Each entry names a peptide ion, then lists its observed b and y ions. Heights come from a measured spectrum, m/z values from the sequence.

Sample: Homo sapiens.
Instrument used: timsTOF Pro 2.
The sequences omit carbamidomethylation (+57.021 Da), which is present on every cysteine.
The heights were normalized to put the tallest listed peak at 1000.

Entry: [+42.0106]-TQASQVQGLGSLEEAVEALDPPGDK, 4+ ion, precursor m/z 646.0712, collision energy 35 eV
471.232 266 = y9++ | 556.285 1000 = y11++ |
628.294 127 = y6+

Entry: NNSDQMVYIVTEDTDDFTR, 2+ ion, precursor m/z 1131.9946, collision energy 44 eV
423.235 172 = y3+ | 431.152 438 = b4+ |
559.211 1000 = b5+ | 653.289 375 = y5+ |
754.337 359 = y6+ | 789.320 578 = b7+ |
869.364 391 = y7+ | 952.383 188 = b8+ |
998.406 375 = y8+ | 1065.467 344 = b9+ |
1099.454 500 = y9+ | 1164.535 156 = b10+ |
1198.522 672 = y10+ | 1311.606 188 = y11+ |
1394.626 375 = b12+ | 1474.670 312 = y12+

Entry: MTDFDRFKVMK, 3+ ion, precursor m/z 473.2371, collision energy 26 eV
278.153 144 = y2+ | 348.122 119 = b3+ |
377.222 52 = y3+ | 404.747 423 = y6++ |
462.260 325 = y7++ | 521.245 345 = b8++ |
535.794 742 = y8++ | 570.779 258 = b9++ |
593.308 320 = y9++ | 636.299 191 = b10++ |
643.832 1000 = y10++ | 652.385 52 = y5+ |
808.486 72 = y6+ | 923.513 268 = y7+ |
1140.551 52 = b9+ | 1185.609 52 = y9+

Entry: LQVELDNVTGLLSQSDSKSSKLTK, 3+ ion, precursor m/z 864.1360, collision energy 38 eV
242.150 512 = b2+ | 248.160 287 = y2+ |
332.205 240 = y6++ | 341.218 574 = b3+ |
361.245 349 = y3+ | 470.261 85 = b4+ |
489.340 442 = y4+ | 540.798 171 = y10++ |
583.345 520 = b5+ | 604.828 388 = y11++ |
648.344 798 = y12++ | 663.404 78 = y6+ |
698.372 287 = b6+ | 704.886 419 = y13++ |
840.462 388 = y16++ | 878.531 194 = y8+ |
911.483 85 = b8+ | 947.018 194 = y18++ |
1004.531 186 = y19++ | 1051.534 178 = b20++ |
1061.073 333 = y20++ | 1069.552 163 = b10+ |
1115.582 333 = b21++ | 1125.595 1000 = y21++ |
1175.129 620 = y22++ | 1182.636 194 = b11+ |
1295.680 85 = y12+ | 1295.721 163 = b12+ |
1510.811 357 = b14+ | 1679.917 78 = y16+

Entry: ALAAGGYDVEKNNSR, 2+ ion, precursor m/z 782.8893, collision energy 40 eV
256.166 1000 = b3+ | 490.237 500 = y4+ |
618.332 829 = y5+ | 719.336 710 = b8+ |
747.374 329 = y6+ | 846.443 145 = y7+ |
961.470 816 = y8+ | 1124.533 132 = y9+ |
1181.555 303 = y10+ | 1189.585 145 = b12+ |
1238.576 421 = y11+ | 1309.613 132 = y12+ |
1380.650 158 = y13+

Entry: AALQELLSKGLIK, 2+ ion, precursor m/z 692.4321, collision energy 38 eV
256.166 80 = b3+ | 373.281 80 = y3+ |
384.224 392 = b4+ | 430.302 336 = y4+ |
513.267 104 = b5+ | 558.397 320 = y5+ |
626.351 256 = b6+ | 645.429 280 = y6+ |
739.435 192 = b7+ | 758.513 376 = y7+ |
826.467 376 = b8+ | 871.598 232 = y8+ |
1000.640 1000 = y9+ | 1011.583 88 = b10+ |
1124.667 320 = b11+ | 1128.699 80 = y10+

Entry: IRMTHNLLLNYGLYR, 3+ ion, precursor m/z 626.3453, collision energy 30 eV
320.173 322 = b5++ | 377.195 1000 = b6++ |
433.737 839 = b7++ | 490.279 428 = b8++ |
502.281 518 = b4+ | 508.288 732 = y4+ |
603.842 259 = b10++ | 639.340 116 = b5+ |
671.351 732 = y5+ | 685.374 223 = b11++ |
713.885 312 = b12++ | 753.382 89 = b6+ |
785.394 571 = y6+ | 866.466 89 = b7+ |
882.472 428 = y14++ | 898.478 491 = y7+ |
979.551 393 = b8+ | 1011.562 303 = y8+ |
1124.646 89 = y9+

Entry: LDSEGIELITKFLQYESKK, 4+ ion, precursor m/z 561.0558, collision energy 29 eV
636.353 1000 = y10++ | 654.346 721 = y5+ |
673.864 771 = b12++ | 749.437 475 = y12++ |
794.435 180 = b14++ | 1042.557 164 = y8+

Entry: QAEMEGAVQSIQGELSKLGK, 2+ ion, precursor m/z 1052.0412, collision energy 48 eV
317.218 583 = y3+ | 445.313 417 = y4+ |
460.186 400 = b4+ | 532.345 950 = y5+ |
589.229 917 = b5+ | 645.429 167 = y6+ |
646.250 217 = b6+ | 717.287 1000 = b7+ |
831.493 800 = y8+ | 944.414 183 = b9+ |
959.552 467 = y9+ | 1159.668 917 = y11+ |
1287.727 417 = y12+ | 1386.795 200 = y13+ |
1458.653 617 = b14+ | 1514.854 950 = y15+ |
1643.896 350 = y16+

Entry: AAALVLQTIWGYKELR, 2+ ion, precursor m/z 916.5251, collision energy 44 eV
214.119 88 = b3+ | 288.203 292 = y2+ |
327.203 387 = b4+ | 417.246 328 = y3+ |
426.271 1000 = b5+ | 539.355 482 = b6+ |
545.341 401 = y4+ | 667.414 292 = b7+ |
708.404 168 = y5+ | 765.425 503 = y6+ |
768.461 321 = b8+ | 881.545 73 = b9+ |
951.505 314 = y7+ | 1064.589 226 = y8+ |
1067.625 204 = b10+ | 1165.636 657 = y9+ |
1293.695 401 = y10+ | 1406.779 182 = y11+ |
1415.805 358 = b13+ | 1505.848 73 = y12+ |
1618.932 73 = y13+ | 1657.931 73 = b15+

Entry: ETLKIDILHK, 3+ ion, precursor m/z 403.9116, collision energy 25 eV
284.172 250 = y2+ | 369.729 393 = y6++ |
397.256 1000 = y3+ | 407.239 188 = b7++ |
433.777 482 = y7++ | 510.340 196 = y4+ |
585.361 179 = b5+ | 625.367 348 = y5+ |
738.451 312 = y6+ | 866.546 393 = y7+

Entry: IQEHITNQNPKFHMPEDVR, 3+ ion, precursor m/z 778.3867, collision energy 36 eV
242.150 1000 = b2+ | 371.193 132 = b3+ |
579.790 579 = y9++ | 588.294 276 = b10++ |
615.310 434 = y5+ | 685.338 619 = y11++ |
746.350 474 = y6+ | 883.409 316 = y7+ |
908.452 605 = b15++ | 972.973 474 = b16++ |
981.984 513 = y16++ | 1046.505 934 = y17++

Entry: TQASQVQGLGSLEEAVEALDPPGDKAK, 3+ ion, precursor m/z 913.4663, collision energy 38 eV
516.241 258 = b5+ | 615.310 340 = b6+ |
620.333 629 = y12++ | 913.463 1000 = y18++ |
913.474 608 = b9+ | 998.515 155 = y20++ |
1062.545 268 = y21++ | 1112.079 464 = y22++ |
1239.658 247 = y12+